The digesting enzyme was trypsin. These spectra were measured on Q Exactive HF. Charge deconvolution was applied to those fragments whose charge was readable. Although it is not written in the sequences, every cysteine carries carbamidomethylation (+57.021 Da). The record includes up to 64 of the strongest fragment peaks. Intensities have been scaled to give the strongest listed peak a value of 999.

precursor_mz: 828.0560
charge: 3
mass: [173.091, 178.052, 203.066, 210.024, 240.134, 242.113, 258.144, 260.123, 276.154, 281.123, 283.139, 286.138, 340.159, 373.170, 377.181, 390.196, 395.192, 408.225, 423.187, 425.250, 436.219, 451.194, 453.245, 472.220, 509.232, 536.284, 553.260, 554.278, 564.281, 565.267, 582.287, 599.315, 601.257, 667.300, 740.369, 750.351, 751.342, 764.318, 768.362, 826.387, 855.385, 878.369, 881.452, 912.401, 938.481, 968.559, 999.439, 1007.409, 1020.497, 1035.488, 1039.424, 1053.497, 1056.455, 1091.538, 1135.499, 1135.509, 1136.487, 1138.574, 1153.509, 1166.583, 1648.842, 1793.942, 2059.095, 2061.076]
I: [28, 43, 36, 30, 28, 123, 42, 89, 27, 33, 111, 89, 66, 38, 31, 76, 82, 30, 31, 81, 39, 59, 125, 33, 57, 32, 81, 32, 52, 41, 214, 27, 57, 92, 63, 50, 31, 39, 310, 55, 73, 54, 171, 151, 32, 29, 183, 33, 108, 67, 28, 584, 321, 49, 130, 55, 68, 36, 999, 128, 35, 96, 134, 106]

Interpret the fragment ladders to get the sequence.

The precursor sits at m/z 828.0560 with charge 3+, so the neutral mass is 2481.146 Da.

y series, C-terminal end first, starting from the mass of water plus a proton (19.018):
y2 276.154: +257.136 = a gap, perhaps A + W, or E + K, or R + T
y3 390.196: +114.042 = N
y4 553.260: +163.064 = Y
y5 667.300: +114.040 = N
y7 855.385: +188.085 = a gap, perhaps S + T
y8 912.401: +57.016 = G
y9 999.439: +87.038 = S
y10 1056.455: +57.016 = G
y11 1153.509: +97.054 = P
From the last y ion to the whole peptide (MH+): 1328.64 = a gap, left open

b series, N-terminal residue first, counted from a proton (1.007):
b 283.139: +282.132 = a gap, left open
b 340.159: +57.020 = G
b 453.245: +113.086 = L/I
b 582.287: +129.042 = E
b 768.362: +186.075 = W
b 881.452: +113.090 = L/I
b 938.481: +57.029 = G
b 1053.497: +115.016 = D
b 1166.583: +113.086 = L/I

Across the two ladders, b 1166.583 to the complement of y 1153.509: 163.07 = Y

Combined: {282.132}GLEWLGDLYPGSG{188.085}NYN{257.136}. These steps give only the mass of each gap. Each L may be isoleucine.

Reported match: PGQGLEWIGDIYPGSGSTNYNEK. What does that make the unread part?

PGQ accounts for the 282.132 gap (calc. 282.133).
ST accounts for the 188.085 gap (calc. 188.080).
EK accounts for the 257.136 gap (calc. 257.138).
The whole peptide comes to 2481.145 Da, against 2481.146 measured.

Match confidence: secure, 98%
Fragment annotation: 1153.509: y11, 1053.497: b10, 1056.455: y10, 768.362: b7, 582.287: b6, 999.439: y9, 881.452: b8, 912.401: y8, 1135.499: y11-18, 1166.583: b11, 453.245: b5, 242.113: internal PGS, 283.139: b3, 667.300: y5, 286.138: internal IGD, 425.250: a5, 553.260: y4, 390.196: y3, 855.385: y7, 1136.487: y11-17, 1035.488: b10-18, 340.159: b4, 740.369: a7, 564.281: b6-18, 750.351: b7-18, 258.144: y2-18, 565.267: b6-17, 436.219: b5-17, 373.170: y3-17, 472.220: internal WIGD, 938.481: b9, 751.342: b7-17, 1039.424: y10-17, 276.154: y2